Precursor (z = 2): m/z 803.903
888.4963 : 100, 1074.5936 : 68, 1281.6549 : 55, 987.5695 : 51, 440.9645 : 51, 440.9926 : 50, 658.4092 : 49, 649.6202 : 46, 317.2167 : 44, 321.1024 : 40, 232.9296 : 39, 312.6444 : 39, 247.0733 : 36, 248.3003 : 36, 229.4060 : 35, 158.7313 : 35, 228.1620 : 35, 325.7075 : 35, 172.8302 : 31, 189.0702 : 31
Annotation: {"b2": 247.07, "y3": 317.22, "y6": 658.41, "y8": 888.50, "y9": 987.57, "y10": 1074.59}
Likeliest peptide: DMATNSVTELVEAVK
Match confidence: fairly confident, 90%
PTMs: none
Molecular formula: C67H115N17O26S
Explained intensity: 38%
Cleavages seen: 6 of 14
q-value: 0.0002

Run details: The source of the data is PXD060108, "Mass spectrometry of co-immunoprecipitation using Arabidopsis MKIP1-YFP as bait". Material from Arabidopsis thaliana was analysed. Soluble leaf proteins immunoprecipitated with anti-YFP µMACS beads; TCA precipitation, microwave trypsin digestion, optional Phoenix cleanup; nanoAcquity C18 90-min gradient, Q Exactive DDA top12 HCD; MaxQuant. Recorded for this sample: strain: Col-0; extract: anti-YFP co-immunoprecipitate. The proteins were cleaved with trypsin. Which instrument? Q Exactive. The software merged each recognised isotope cluster into one peak at charge 1.